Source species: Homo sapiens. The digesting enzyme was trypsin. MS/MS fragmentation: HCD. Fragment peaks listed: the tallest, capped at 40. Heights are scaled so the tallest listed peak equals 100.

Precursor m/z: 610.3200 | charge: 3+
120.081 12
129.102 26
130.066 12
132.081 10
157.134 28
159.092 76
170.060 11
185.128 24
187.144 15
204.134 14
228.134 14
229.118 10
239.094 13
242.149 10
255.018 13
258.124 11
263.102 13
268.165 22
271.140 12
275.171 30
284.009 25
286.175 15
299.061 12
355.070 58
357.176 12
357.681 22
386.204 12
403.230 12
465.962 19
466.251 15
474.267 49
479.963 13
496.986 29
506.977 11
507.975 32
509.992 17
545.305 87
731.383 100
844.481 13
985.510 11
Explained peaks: y7 731.383, y6 545.305, imm(W) 159.092, y5 474.267, y3 275.171, a2 157.134, y1-H2O 129.102, b2 185.128, y7-NH3^2+ 357.681, b3-H2O 268.165, b3 286.175, y2 204.134, internal NI 228.134, y4-NH3 386.204, internal AAQ 271.140, y4 403.230, internal WA 258.124, internal DL 229.118
Candidates:
- ALTLQ[Deamidated]DLDNIWAAQAGK (about even)
- ALTLQDLDN[Deamidated]IWAAQAGK (about even)
Same sequence; the site is what is uncertain.